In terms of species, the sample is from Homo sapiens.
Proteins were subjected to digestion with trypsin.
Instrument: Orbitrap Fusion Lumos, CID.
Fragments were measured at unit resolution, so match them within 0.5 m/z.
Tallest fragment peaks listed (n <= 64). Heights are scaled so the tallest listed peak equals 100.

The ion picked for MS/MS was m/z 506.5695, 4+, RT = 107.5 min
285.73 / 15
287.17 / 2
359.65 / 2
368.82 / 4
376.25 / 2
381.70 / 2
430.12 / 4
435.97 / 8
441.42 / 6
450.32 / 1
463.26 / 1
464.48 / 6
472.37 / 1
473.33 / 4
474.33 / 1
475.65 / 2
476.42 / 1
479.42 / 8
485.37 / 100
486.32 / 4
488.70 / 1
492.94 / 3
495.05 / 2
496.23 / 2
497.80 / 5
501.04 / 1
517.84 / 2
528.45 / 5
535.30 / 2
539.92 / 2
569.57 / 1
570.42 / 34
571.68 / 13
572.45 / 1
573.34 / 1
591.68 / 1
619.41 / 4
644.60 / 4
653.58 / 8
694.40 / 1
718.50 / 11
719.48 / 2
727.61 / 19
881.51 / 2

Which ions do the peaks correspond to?
ion	m/z
y3(2+)	285.73
y1	376.25
b5(2+)	441.42
y4(2+)	464.48
y2	473.33
y2+i	474.33
y5(2+)	528.45
y3	570.42
y6(2+)	571.68
b3	619.41
y7(2+)	653.58
b4	718.50
b4+i	719.48
b8(2+)	727.61
b5	881.51

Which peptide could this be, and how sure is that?
(tmt)-YLLVYSQK(tmt)PPK(tmt) (99%)

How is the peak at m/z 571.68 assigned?
The peak at m/z 571.68 belongs to y6(2+), i.e. the last 6 residues (SQKPPK), charge 2+.